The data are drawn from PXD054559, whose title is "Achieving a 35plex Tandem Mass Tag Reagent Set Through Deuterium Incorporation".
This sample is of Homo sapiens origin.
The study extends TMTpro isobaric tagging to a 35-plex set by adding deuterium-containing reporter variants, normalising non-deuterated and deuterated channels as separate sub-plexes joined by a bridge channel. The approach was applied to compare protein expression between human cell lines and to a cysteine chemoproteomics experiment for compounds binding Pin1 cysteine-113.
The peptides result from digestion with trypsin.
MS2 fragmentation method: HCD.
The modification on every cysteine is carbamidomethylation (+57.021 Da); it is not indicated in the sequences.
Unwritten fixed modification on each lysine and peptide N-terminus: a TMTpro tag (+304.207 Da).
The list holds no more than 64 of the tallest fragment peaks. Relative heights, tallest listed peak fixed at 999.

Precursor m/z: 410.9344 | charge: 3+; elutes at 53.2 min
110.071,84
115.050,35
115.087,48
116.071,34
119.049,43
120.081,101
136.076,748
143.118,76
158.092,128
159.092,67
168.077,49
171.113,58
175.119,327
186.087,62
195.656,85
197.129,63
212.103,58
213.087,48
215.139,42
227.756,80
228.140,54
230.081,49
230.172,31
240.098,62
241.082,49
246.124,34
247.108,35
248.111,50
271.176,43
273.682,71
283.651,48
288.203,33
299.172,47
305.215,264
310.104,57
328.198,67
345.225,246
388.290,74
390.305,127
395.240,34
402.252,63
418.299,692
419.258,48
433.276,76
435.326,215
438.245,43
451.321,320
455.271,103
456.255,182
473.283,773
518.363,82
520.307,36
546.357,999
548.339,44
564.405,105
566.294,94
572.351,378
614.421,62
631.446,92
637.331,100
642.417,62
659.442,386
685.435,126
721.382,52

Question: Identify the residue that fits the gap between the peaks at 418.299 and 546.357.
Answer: Gap: 128.058 | Match: glutamine (Q) | Residue mass: 128.059

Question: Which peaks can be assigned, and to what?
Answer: 175.119 [y1 +R], 288.203 [y2 +I], 345.225 [y3 +G], 473.283 [y4 +Q], 572.351 [y5 +V], 685.435 [y6 +L], 418.299 [b1 +L], 546.357 [b2 +Q], 659.442 [b3 +L], 158.092 [y1-NH3], 271.176 [y2-NH3], 328.198 [y3-NH3], 455.271 [y4-H2O], 456.255 [y4-NH3], 642.417 [b3-NH3], 390.305 [a1], 518.363 [a2], 631.446 [a3], 143.118 [int GI-CO], 171.113 [int GI], 186.087 [int QG], 299.172 [int QGI], 305.215 [whole tag]

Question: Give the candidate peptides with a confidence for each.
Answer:
  LQLVQGIR, secure